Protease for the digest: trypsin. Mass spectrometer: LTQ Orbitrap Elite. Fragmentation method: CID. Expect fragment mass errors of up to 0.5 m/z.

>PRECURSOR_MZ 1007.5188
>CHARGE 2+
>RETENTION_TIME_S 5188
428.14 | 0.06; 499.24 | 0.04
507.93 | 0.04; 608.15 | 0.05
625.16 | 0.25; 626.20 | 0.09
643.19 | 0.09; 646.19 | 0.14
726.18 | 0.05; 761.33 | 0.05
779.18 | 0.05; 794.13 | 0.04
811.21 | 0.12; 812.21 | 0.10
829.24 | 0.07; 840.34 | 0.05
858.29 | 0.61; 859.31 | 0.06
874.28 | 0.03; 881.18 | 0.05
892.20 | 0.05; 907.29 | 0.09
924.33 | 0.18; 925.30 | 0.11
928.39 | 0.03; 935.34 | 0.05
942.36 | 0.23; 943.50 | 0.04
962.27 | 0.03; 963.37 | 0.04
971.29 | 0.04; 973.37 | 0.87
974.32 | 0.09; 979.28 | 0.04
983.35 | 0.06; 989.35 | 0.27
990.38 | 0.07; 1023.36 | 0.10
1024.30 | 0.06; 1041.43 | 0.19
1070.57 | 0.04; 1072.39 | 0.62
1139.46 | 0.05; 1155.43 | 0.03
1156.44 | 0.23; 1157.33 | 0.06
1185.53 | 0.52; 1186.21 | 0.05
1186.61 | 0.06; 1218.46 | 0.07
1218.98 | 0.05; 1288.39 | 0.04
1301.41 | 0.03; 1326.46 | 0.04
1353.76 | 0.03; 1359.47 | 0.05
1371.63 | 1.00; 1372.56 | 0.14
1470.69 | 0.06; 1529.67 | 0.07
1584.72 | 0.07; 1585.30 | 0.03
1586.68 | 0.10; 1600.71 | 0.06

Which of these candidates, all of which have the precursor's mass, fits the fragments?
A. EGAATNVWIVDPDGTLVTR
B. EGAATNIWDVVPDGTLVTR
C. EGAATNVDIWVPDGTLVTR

A fits best.

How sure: very strong
Marked peaks:
- y12, 1371.63
- y9, 973.37
- y10, 1072.39
- y8, 858.29
- y11, 1185.53
- b7-18, 625.16
- b11, 1156.44
- b9, 942.36
- b10, 1041.43
- b9-18, 924.33
- y12 iso1, 1372.56
- y6, 646.19
- b8-18, 811.21
- b10-18, 1023.36
- b7, 643.19
- y9 iso1, 974.32
- b8, 829.24
- y14, 1584.72
- y8 iso1, 859.31
- b10-18 iso1, 1024.30
- b11 iso1, 1157.33
- y13, 1470.69
- y8-18, 840.34
- b11-17, 1139.46
- y7, 761.33
- b9 iso1, 943.50